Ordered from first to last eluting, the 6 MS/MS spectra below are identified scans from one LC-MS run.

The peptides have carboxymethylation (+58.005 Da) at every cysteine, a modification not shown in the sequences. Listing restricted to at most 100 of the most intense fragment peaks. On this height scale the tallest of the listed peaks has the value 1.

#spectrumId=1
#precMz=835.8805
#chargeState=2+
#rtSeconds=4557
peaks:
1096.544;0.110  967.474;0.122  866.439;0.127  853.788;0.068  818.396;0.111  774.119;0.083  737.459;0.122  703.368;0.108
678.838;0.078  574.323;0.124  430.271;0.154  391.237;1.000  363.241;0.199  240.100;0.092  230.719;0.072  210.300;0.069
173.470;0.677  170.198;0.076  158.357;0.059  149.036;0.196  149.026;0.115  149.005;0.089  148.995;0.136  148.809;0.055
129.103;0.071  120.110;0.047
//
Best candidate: EQGPYETYEGSPVSK [90%]
PTMs: none | Precursor error: -0.4 ppm | Intensity explained: 19% | Protein: Ribonucleoside-diphosphate reductase large subunit (RRM1, P23921)
Peak assignments:
129.103	y1-H2O
240.100	b2-H2O
430.271	y4
574.323	y6
703.368	y7
866.439	y8
967.474	y9

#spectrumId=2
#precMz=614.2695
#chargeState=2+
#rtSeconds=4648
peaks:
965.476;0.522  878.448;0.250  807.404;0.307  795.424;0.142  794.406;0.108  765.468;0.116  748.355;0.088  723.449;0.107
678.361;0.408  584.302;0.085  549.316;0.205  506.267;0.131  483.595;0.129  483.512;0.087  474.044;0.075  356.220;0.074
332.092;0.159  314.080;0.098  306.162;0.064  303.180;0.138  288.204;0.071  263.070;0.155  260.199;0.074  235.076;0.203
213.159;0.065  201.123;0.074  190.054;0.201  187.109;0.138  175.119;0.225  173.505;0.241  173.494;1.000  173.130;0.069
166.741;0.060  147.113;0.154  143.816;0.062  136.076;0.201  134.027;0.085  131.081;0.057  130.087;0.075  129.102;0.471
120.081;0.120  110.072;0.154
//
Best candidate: CTSAEEFVQR [99%]
PTMs: only the fixed ones | Precursor error: +0.6 ppm | Intensity explained: 38% | Protein: Pre-mRNA-splicing factor ATP-dependent RNA helicase DHX16 (DHX16, O60231)
Peak assignments:
120.081	F immonium
134.027	a1
175.119	y1
235.076	a2
263.070	b2
303.180	y2
332.092	b3-H2O
549.316	y4
678.361	y5
807.404	y6
878.448	y7
965.476	y8

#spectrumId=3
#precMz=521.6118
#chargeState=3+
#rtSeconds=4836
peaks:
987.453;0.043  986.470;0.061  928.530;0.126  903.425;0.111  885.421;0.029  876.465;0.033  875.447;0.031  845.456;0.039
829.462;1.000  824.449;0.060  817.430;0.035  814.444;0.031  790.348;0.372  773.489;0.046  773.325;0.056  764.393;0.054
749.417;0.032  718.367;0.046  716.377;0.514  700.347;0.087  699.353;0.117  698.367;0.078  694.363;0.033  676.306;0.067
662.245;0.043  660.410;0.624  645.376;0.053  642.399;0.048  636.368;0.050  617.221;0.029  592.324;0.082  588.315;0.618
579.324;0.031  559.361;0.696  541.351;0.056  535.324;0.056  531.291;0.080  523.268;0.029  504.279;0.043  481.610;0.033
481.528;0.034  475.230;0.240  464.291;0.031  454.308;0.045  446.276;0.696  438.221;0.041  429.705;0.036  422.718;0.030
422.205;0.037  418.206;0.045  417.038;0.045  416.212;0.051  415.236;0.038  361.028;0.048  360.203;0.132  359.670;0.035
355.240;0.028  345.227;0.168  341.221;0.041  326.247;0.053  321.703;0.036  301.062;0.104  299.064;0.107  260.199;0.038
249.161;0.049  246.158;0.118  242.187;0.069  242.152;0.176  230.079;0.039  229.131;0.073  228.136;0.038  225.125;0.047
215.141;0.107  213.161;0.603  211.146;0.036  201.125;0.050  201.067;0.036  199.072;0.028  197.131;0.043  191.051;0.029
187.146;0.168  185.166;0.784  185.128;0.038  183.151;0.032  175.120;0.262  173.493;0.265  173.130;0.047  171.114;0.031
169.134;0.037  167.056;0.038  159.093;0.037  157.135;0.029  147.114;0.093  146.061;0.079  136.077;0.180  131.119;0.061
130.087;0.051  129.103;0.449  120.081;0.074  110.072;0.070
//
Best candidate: IKGCTDNLTLTVAR [99%]
PTMs: only the fixed ones | Precursor error: +0.1 ppm | Intensity explained: 34% | Protein: PDZ and LIM domain protein 1 (PDLIM1, O00151)
Peak assignments:
175.120	y1
229.131	y2-NH3
242.187	b2
246.158	y2
321.703	y6-H2O++
345.227	y3
446.276	y4
541.351	y5-H2O
559.361	y5
642.399	y6-H2O
660.410	y6
676.306	b6
716.377	y13-H2O++
773.325	b7-NH3
773.489	y7
790.348	b7
885.421	b8-H2O
903.425	b8
986.470	b9-H2O
987.453	b9-NH3

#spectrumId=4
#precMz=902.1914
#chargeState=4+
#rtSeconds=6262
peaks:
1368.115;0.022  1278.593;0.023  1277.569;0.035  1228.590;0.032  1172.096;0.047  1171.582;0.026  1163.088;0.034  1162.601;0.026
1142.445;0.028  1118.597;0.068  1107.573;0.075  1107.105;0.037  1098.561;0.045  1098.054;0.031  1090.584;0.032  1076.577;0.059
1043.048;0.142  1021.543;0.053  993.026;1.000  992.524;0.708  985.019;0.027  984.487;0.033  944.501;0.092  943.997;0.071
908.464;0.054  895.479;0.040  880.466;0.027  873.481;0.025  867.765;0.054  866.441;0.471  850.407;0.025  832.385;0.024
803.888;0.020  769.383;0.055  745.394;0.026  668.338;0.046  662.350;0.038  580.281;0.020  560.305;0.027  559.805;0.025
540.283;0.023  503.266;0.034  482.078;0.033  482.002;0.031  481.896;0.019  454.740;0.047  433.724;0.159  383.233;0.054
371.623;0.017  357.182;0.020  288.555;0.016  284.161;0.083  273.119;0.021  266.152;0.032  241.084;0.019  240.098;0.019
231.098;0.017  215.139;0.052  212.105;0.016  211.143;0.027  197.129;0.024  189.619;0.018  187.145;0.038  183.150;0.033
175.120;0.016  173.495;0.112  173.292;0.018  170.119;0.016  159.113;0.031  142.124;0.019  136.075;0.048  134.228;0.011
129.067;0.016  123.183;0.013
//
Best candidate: ITSVSTGNLCTEEQTPPPRPEAYPIPTQTYTR [90%]
PTMs: only the fixed ones | Precursor error: +0.3 ppm | Intensity explained: 70% | Protein: Afadin (AFDN, P55196)
Peak assignments:
136.075	Y immonium
175.120	y1
183.150	int PI-CO
187.145	a2
197.129	b2-H2O
211.143	int PI
215.139	b2
231.098	int TE
273.119	int TGN
284.161	b3-H2O
383.233	b4-H2O
433.724	y7++
540.283	y4
668.338	y5
769.383	y6
866.441	y7
873.481	b9
895.479	y15++
943.997	y16++
944.501	y16++ isotope
992.524	y17++
993.026	y17++ isotope
1043.048	y18++
1076.577	y9
1098.561	y19-NH3++
1162.601	y20-H2O++
1163.088	y20-NH3++
1171.582	y20++

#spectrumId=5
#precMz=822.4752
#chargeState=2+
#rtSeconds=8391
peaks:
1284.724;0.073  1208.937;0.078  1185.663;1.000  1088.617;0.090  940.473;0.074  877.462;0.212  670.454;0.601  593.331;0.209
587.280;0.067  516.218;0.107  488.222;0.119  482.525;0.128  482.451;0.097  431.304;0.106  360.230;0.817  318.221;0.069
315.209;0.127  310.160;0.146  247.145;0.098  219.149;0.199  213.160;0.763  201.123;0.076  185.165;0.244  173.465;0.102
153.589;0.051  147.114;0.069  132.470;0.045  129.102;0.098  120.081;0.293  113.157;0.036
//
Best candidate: IVFVPGCSIPLTIVK [90%]
PTMs: only the fixed ones | Precursor error: -0.6 ppm | Intensity explained: 76% | Protein: Arginine--tRNA ligase, cytoplasmic (RARS1, P54136)
Peak assignments:
120.081	F immonium
129.102	y1-H2O
147.114	y1
185.165	a2
201.123	int SI
213.160	b2
219.149	int VF-CO
247.145	int VF
360.230	b3
516.218	int PGCSI
593.331	y11++
670.454	y6
1088.617	y10
1185.663	y11
1284.724	y12

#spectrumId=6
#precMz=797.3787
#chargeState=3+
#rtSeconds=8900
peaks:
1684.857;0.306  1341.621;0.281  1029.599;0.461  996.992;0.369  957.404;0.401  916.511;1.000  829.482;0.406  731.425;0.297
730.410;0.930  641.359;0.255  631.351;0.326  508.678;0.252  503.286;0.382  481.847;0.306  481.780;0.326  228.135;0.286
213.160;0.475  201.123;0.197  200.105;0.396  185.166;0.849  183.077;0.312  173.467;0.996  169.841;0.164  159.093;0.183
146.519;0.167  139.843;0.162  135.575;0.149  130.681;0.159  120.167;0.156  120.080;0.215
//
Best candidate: AQEACGPLEMDSALSVVQNLEK [90%]
PTMs: only the fixed ones | Precursor error: +0.1 ppm | Intensity explained: 46% | Protein: Talin-1 (TLN1, Q9Y490)
Peak assignments:
183.077	b2-NH3
200.105	b2
201.123	int LS
228.135	int VQ
503.286	y4
631.351	y5
730.410	y6
829.482	y7
916.511	y8
957.404	b9
1029.599	y9

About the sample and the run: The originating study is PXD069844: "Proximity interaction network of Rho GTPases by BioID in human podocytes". Sample from Homo sapiens. Experimental condition: material: immortalized podocytes, streptavidin pulldown; treatment: BioID bait Rac1; genotype: wild type. The protease here was trypsin. MS/MS acquired on Orbitrap Fusion.